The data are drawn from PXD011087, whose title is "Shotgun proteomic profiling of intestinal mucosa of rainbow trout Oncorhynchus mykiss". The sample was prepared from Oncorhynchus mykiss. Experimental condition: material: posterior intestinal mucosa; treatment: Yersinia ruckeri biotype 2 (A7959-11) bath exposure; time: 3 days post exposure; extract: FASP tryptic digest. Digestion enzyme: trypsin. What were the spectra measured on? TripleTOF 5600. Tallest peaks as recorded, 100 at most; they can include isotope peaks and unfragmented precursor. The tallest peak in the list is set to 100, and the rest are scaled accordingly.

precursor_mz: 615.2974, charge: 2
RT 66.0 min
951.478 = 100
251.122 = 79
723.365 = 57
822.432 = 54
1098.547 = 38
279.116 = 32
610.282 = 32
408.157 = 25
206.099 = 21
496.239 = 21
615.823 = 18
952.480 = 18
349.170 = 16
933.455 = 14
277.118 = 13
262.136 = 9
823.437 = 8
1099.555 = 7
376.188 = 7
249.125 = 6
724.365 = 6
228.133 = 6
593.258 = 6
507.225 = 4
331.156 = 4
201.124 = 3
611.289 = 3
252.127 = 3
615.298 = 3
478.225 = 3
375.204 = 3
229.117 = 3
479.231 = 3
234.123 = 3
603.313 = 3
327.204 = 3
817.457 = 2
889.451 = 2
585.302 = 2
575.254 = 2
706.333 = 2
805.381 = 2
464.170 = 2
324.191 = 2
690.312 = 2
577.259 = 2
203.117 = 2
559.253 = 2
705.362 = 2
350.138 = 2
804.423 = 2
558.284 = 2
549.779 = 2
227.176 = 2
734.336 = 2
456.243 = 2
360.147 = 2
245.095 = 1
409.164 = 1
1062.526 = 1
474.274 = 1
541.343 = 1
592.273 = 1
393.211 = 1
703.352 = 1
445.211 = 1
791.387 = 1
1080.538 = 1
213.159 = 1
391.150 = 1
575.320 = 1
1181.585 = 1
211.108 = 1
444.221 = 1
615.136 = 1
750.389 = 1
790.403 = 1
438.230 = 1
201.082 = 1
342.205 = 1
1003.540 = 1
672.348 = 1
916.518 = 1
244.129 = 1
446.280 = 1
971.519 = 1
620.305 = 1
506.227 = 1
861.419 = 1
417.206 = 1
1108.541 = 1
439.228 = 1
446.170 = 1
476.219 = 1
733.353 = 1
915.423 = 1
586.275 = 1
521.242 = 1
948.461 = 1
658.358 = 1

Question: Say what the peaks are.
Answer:
y2: 262.136
y3: 349.170
y4: 496.239
y5: 610.282
y6: 723.365
y7: 822.432
y8: 951.478
y9: 1098.547
y9^2+: 549.779
b2: 279.116
b3: 408.157
b4: 507.225
b5: 620.305
y2-18: 244.129
y3-18: 331.156
y4-18: 478.225
y5-18: 592.273
y5-17: 593.258
y6-18: 705.362
y6-17: 706.333
y7-18: 804.423
y8-18: 933.455
y9-18: 1080.538
a2: 251.122
a4: 479.231
parent^2+: 615.298
internal EV-28: 201.124
internal EV-18: 211.108
internal VL: 213.159
internal LN: 228.133
internal EV: 229.117
internal FE-28: 249.125
internal FE: 277.118
internal VLN: 327.204
internal LNF: 375.204
internal FEV: 376.188
internal EVLN: 456.243
a2 M+1: 252.127
b3 M+1: 409.164
y5 M+1: 611.289
y6 M+1: 724.365
y7 M+1: 823.437
y8 M+1: 952.480
y9 M+1: 1099.555

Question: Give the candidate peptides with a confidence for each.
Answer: MFEVLNFSDK 0.99

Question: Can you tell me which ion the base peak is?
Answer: Ion: y8. m/z: 951.478. Corresponds to the last 8 residues (EVLNFSDK), charge 1+.

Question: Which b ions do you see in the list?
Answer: b2, b3, b4 and b5.

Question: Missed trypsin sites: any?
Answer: None.

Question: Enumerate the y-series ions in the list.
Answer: y2, y3, y4, y5, y6, y7, y8 and y9.